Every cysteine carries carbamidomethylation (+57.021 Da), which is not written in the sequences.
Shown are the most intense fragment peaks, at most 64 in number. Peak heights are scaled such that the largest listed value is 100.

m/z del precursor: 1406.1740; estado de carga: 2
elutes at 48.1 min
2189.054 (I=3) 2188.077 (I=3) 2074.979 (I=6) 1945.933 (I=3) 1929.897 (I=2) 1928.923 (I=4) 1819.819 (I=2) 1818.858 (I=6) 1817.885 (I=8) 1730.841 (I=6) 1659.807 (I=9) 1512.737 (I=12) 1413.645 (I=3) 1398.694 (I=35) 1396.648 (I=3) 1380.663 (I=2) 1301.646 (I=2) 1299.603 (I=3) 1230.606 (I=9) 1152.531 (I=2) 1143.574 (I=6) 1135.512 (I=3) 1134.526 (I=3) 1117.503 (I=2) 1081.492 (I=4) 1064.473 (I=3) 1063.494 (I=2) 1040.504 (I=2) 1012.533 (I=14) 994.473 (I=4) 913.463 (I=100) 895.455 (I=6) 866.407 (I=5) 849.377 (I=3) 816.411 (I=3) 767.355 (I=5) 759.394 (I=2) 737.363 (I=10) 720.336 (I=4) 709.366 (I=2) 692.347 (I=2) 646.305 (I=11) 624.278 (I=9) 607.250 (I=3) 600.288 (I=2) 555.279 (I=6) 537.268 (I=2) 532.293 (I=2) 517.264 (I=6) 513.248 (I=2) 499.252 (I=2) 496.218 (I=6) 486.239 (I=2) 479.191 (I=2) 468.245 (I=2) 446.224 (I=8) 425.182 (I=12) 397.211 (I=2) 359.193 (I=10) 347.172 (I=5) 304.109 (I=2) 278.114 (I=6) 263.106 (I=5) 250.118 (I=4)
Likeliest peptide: NYFAQIEQSAFNPASMVPGIEASPDK
ID confidence: fairly confident, 85%
Alternatives: NYFAQIEQSAFNPAAM[Oxidation]VPGIEASPDK (doubtful, 15%)
PTMs: none
Calculated monoisotopic mass: 2810.3221 Da
Precursor mass error: +4.0 ppm
Neutral mass: 2810.333 Da
Order taken from the database: N1-Y2, P24-K26
Explained peaks for the first candidate:
ion	m/z
y(3)	359.193
y(4)	446.224
y(5)	517.264
y(6)	646.305
y(7)	759.394
y(8)	816.411
y(9)	913.463
y(10)	1012.533
y(11)	1143.574
y(12)	1230.606
y(13)	1301.646
y(14)	1398.694
y(15)	1512.737
y(16)	1659.807
y(17)	1730.841
y(18)	1817.885
y(19)	1945.933
y(20)	2074.979
y(21)	2188.077
b(2)	278.114
b(3)	425.182
b(4)	496.218
b(5)	624.278
b(6)	737.363
b(7)	866.407
b(8)	994.473
b(9)	1081.492
b(10)	1152.531
b(11)	1299.603
b(12)	1413.645
y(5)-H2O	499.252
y(9)-H2O	895.455
y(19)-NH3	1928.923
b(4)-NH3	479.191
b(5)-NH3	607.250
b(6)-NH3	720.336
b(7)-NH3	849.377
b(9)-H2O	1063.494
b(9)-NH3	1064.473
b(10)-H2O	1134.526
b(10)-NH3	1135.512
a(2)	250.118
a(6)	709.366
int(FAQ)	347.172
int(PGIE)	397.211
int(PGIEA)	468.245
int(PASMV)	486.239
int(PGIEAS)	555.279

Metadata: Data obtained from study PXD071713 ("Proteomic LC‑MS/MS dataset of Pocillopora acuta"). Biological source: Pocillopora acuta. The peptides result from digestion with trypsin. For these measurements the instrument was Q Exactive HF and fragmentation was done by HCD.